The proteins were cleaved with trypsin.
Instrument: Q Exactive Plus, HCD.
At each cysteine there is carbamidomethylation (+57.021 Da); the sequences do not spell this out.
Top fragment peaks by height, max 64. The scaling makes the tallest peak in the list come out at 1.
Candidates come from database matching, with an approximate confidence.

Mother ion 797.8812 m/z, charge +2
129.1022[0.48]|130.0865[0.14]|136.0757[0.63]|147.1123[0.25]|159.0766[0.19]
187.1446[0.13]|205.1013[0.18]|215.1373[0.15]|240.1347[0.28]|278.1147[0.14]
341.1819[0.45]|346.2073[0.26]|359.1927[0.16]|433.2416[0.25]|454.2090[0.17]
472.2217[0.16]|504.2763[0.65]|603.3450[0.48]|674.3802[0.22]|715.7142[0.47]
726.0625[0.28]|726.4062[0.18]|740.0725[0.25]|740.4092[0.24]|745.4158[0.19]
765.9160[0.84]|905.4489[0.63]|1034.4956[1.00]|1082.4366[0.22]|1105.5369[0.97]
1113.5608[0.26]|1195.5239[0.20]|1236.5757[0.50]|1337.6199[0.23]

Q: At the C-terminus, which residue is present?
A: Lysine (K).

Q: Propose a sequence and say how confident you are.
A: ASVTMAECAAVASGAAK - 99%

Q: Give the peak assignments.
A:
147.1123,y1
346.2073,y4
433.2416,y5
504.2763,y6
603.3450,y7
674.3802,y8
745.4158,y9
905.4489,y10
1034.4956,y11
1105.5369,y12
1236.5757,y13
1337.6199,y14
159.0766,b2
359.1927,b4
129.1022,y1-H2O
130.0865,y1-NH3
240.1347,b3-H2O
341.1819,b4-H2O
472.2217,b5-H2O

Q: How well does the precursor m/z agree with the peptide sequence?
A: The error is -0.8 ppm, given a calculated m/z of 797.8818.

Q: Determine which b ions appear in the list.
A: b2 and b4.